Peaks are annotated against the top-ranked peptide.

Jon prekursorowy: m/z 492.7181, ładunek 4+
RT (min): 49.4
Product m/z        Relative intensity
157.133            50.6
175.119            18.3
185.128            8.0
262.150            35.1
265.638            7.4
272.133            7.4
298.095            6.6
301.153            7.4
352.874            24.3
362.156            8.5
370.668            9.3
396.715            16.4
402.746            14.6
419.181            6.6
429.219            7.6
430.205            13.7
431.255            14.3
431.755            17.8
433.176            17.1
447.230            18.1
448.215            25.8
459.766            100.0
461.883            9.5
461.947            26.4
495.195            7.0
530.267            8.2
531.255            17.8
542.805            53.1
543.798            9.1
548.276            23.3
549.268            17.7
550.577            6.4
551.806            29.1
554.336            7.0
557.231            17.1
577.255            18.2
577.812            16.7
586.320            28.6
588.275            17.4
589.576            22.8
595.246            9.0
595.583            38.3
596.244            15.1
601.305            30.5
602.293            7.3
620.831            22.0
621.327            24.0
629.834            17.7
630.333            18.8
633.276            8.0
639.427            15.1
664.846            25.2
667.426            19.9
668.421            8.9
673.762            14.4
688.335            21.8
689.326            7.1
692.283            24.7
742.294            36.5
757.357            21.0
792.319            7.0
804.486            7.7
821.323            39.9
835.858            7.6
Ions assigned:
175.119,y1 +R
262.150,y2 +S
448.215,y4 +GE
577.255,y5 +E
692.283,y6 +D
821.323,y7 +E
673.762,y11 2+
742.294,y12 2+ +H
495.195,y12 3+
557.231,y14 3+ +SV
595.246,y15 3+ +N
185.128,b2 +AL
430.205,y4-H2O
157.133,a2
Best hit: ALNSVHC[Carbamidomethyl]EHVEDEGESR (0.99)
Modified residues: carbamidomethylation on C7
Theoretical neutral mass: 1966.8439 Da
Precursor mass error: -0.3 ppm
Matched intensity: 26%
Bonds covered: 10 of 16
Source protein: Acetyl-CoA carboxylase 1 (ACACA, Q13085)
Location: 1763-1779
Protein's organism: Homo sapiens

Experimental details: The material is from Homo sapiens. The study develops improved snoRNA-based (47snoMEN) vectors for gene knock-down and protein replacement in human cells. SILAC proteomics compared the steady-state proteome of a stable U2OS GFP-SMN1 protein replacement line made with the 47snoMEN vector against the parental U2OS line, in three independent experiments with peptide fractionation. SILAC arginine labelling, urea lysis, 1:1 mixing, Lys-C and trypsin digestion, HILIC peptide fractionation, nano reversed-phase C18 50 cm column LC-MS/MS on a Q Exactive, Top10 data-dependent acquisition. Recorded for this sample: strain: U2OS; material: whole cell lysate; method: SILAC (light vs heavy arginine), Q Exactive Top10 DDA. How were the ions fragmented? By HCD.